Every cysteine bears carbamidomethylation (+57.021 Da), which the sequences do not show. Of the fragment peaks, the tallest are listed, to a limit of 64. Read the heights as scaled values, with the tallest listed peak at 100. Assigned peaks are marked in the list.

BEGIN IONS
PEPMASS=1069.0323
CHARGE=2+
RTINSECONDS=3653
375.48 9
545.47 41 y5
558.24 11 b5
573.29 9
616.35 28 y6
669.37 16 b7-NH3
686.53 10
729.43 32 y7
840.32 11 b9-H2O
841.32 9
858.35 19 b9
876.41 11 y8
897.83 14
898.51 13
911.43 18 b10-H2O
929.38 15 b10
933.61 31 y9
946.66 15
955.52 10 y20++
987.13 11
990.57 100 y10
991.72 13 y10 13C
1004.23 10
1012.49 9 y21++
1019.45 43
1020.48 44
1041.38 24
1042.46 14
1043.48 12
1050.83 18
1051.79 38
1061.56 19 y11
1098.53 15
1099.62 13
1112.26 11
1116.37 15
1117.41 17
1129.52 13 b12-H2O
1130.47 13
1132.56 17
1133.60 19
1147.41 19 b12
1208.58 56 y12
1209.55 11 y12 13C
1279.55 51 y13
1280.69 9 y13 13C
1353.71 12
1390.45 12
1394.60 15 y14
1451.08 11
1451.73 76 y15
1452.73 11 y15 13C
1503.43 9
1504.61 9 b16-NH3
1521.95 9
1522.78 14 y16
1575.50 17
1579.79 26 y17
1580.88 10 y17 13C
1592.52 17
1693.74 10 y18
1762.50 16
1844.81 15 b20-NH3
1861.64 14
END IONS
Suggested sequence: INDTNGAGDAFAGGFLAGLVEK (99%)
Modifications: none; Chemical formula: C94H145N25O32; Matched intensity: 58%; Order not shown by the fragments: D3-T4, G18-K22

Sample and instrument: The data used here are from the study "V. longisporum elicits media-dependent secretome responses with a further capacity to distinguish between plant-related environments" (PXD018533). The sample material stems from Verticillium longisporum. Supernatant proteins precipitated with TCA/acetone, separated by 12% SDS-PAGE, lanes cut into ten slices, in-gel trypsin digestion; C18 PepMap nano-LC with LTQ Velos Pro MS/MS; Proteome Discoverer Sequest/Mascot search, spectral counting. The sample: strain: Vl43; material: culture supernatant (exoproteome); medium: simulated xylem medium; time: 4 days in test medium after 4 days pre-culture. The protease here was trypsin. Recorded with CID fragmentation (instrument: LTQ Orbitrap Velos). Fragment tolerance: 0.5 m/z.